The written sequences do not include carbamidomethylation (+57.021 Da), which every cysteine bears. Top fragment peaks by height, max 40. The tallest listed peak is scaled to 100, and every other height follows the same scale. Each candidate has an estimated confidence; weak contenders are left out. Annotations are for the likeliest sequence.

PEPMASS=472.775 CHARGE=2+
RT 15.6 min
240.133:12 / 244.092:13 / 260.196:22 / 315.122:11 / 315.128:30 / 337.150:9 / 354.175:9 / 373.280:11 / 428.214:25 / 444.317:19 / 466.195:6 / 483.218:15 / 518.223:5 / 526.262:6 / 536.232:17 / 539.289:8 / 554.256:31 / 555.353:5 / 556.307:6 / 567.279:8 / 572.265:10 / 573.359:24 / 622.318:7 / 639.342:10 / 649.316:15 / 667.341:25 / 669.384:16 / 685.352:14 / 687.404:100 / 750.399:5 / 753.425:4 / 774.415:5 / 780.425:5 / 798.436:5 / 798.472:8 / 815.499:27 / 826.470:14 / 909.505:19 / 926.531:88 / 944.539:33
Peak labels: 260.20: y2; 373.28: y3; 444.32: y4; 573.36: y5; 687.40: y6; 815.50: y7; 572.27: b5; 685.35: b6; 798.44: b7; 555.35: y5-H2O; 669.38: y6-H2O; 798.47: y7-NH3; 240.13: b2-H2O; 354.18: b3-H2O; 483.22: b4-H2O; 554.26: b5-H2O; 667.34: b6-H2O; 780.43: b7-H2O; 944.54: p; 244.09: NE internal; 315.13: NEA internal; 428.21: NEAI internal
Peptide call: EKNEAILK
Probability: 0.99
Modified residues: none; Theoretical neutral mass: 943.5338 Da; Intensity explained: 65%; Backbone bonds with an ion: 7 of 7; Precursor neutral mass: 943.535 Da

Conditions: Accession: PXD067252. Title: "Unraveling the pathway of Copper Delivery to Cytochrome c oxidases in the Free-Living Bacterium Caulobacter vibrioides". Sampled organism(s): Caulobacter vibrioides NA1000. The sample: strain: NA1000; material: whole cells. Protease for the digest: trypsin. The experiment used timsTOF Pro as its mass spectrometer.